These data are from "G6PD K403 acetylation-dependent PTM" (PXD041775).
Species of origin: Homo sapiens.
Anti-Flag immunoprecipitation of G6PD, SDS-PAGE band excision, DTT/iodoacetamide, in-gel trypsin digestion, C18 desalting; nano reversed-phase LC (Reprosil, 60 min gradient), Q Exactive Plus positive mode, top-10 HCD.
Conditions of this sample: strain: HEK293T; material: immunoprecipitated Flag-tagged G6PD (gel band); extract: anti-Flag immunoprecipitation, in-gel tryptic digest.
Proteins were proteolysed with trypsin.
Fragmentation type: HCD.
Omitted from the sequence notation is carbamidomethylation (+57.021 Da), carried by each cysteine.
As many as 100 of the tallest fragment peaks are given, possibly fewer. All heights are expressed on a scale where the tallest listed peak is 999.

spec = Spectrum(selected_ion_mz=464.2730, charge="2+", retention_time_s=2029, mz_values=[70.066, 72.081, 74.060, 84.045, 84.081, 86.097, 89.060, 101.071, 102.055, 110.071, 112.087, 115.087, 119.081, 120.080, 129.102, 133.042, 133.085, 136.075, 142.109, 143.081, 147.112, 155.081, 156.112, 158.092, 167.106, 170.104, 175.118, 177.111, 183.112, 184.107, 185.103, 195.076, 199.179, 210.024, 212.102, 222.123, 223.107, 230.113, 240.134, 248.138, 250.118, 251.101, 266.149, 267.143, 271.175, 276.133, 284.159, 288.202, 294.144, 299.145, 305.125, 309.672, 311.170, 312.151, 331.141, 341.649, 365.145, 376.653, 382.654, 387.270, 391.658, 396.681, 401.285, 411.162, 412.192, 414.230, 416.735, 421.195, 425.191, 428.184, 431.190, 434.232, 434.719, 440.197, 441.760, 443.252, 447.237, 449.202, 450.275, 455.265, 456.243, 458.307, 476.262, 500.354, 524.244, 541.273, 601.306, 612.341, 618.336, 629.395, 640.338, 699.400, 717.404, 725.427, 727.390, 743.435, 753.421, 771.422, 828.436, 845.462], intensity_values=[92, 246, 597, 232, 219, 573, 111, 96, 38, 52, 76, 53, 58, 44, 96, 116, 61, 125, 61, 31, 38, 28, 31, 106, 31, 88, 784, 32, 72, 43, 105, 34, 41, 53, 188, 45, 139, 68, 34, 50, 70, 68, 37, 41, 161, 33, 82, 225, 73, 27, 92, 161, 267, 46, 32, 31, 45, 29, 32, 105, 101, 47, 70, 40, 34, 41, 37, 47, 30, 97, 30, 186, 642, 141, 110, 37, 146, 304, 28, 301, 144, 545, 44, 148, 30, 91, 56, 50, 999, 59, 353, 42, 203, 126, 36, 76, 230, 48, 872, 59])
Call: (fo)-RNELVIR
Confidence in the match: likely
Neutral mass: 926.531 Da
Ion assignments: 175.118 [y1] | 86.097 [L/I immonium] | 640.338 [b5] | 455.265 [precursor-H2O^2] | 72.081 [V immonium] | 84.045 [E-H2O immonium] | 753.421 [b6] | 288.202 [y2] | 271.175 [y2-NH3] | 500.354 [y4] | 456.243 [internal NELV] | 725.427 [y6-H2O] | 158.092 [y1-NH3] | 387.270 [y3] | 185.103 [b1] | 428.184 [b3] | 541.273 [b4] | 112.087 [R-NH3 immonium] | 743.435 [y6] | 629.395 [y5] | 612.341 [a5] | 411.162 [b3-NH3] | 102.055 [E immonium] | 524.244 [b4-NH3] | 299.145 [b2]